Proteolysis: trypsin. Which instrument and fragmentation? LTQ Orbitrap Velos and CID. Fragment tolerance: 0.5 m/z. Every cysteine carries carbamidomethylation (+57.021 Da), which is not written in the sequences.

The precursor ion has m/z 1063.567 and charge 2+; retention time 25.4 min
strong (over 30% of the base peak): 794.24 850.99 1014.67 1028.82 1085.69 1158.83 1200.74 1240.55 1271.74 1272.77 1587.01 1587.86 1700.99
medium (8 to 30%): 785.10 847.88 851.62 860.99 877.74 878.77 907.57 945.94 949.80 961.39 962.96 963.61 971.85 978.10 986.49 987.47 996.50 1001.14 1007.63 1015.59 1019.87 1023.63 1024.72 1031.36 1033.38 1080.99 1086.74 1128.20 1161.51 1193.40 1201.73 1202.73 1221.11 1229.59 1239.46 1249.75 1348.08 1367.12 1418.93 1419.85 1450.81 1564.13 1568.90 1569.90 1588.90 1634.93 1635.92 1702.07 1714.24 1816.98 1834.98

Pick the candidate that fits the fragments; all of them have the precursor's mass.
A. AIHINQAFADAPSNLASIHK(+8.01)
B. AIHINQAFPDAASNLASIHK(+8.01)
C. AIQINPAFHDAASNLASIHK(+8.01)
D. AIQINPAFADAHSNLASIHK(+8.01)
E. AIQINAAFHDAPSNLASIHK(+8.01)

D fits best.

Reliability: 99%
Fragment ions: 877.74 [y8+] | 1014.67 [y9+] | 1085.69 [y10+] | 1200.74 [y11+] | 1271.74 [y12+] | 1418.93 [y13+] | 1587.01 [y15+] | 794.24 [y15++] | 1700.99 [y16+] | 850.99 [y16++] | 907.57 [y17++] | 971.85 [y18++] | 1249.75 [b12+] | 1450.81 [b14+] | 1634.93 [b16+] | 1834.98 [b18+] | 1568.90 [y15-H2O+] | 1569.90 [y15-NH3+] | 1023.63 [b10-H2O+] | 1816.98 [b18-H2O+] | 878.77 [y8+ 13C] | 1015.59 [y9+ 13C] | 1086.74 [y10+ 13C] | 1201.73 [y11+ 13C] | 1272.77 [y12+ 13C] | 1587.86 [y15+ 13C] | 1635.92 [b16+ 13C] | 1702.07 [y16+ 13C]